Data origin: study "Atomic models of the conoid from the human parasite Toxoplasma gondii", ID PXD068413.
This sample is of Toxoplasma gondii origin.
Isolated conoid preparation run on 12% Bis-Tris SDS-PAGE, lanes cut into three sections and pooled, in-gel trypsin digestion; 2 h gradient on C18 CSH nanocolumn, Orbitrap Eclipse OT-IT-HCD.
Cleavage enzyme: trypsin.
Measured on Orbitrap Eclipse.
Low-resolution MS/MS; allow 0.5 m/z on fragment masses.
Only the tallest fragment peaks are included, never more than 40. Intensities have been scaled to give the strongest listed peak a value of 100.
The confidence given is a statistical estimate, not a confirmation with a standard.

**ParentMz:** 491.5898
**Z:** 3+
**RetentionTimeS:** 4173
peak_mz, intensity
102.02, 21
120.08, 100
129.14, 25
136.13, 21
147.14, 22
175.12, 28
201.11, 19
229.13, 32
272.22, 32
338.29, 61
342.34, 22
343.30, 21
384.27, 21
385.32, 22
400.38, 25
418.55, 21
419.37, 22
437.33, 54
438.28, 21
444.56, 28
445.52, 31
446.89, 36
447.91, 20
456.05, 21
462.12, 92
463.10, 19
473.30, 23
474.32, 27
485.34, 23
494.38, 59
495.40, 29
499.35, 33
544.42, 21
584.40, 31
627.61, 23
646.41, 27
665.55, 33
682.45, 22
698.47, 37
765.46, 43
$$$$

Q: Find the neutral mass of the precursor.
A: That works out to 1471.748 Da: (m/z − 1.00728) × 3.

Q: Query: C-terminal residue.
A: R = arginine.

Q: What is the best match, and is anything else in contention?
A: KGVVDFENFVYR
Confidence in the match: confident, 99%

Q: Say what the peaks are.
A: imm. F 120.08 | imm. Y 136.13 | y(1) 175.12 | y(2) 338.29 | b(4) 384.27 | y(3)-H2O 419.37 | y(3) 437.33 | y(3) isotope 438.28 | b(8)++ 445.52 | b(5) 499.35 | y(4) 584.40 | b(6) 646.41 | y(5) 698.47

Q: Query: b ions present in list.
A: b4, b5, b6 and b8.

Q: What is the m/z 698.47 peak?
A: The peak at m/z 698.47 is assigned to y(5), which represents the last 5 residues (NFVYR), charge 1+.

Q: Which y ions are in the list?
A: y1, y2, y3, y4 and y5.

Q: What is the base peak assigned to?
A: Peak at m/z 120.08, assigned imm. F: the immonium ion of phenylalanine.